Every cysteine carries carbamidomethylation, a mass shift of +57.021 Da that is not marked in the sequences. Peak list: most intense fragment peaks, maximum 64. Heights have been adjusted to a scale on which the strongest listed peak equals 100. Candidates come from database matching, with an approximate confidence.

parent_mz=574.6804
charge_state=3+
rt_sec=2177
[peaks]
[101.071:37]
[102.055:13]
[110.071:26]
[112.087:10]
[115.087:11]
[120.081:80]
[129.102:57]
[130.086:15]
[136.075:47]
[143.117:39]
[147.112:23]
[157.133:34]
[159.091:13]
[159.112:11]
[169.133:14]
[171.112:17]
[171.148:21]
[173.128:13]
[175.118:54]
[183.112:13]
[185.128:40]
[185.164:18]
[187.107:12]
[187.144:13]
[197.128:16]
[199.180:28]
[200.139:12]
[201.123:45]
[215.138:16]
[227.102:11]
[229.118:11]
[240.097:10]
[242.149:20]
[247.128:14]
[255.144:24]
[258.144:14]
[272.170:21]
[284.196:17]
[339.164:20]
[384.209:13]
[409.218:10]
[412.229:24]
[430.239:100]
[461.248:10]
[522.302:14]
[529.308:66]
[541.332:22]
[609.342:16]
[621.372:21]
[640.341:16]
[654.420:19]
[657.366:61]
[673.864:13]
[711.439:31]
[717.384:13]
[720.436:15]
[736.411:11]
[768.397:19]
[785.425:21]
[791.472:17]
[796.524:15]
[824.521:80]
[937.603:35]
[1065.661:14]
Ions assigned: no assignments
Hits: unknown

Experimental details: Sample details: organism: Homo sapiens; material: ancient dental calculus; protein fraction: insoluble (GuHCl). Protein digestion was performed with trypsin.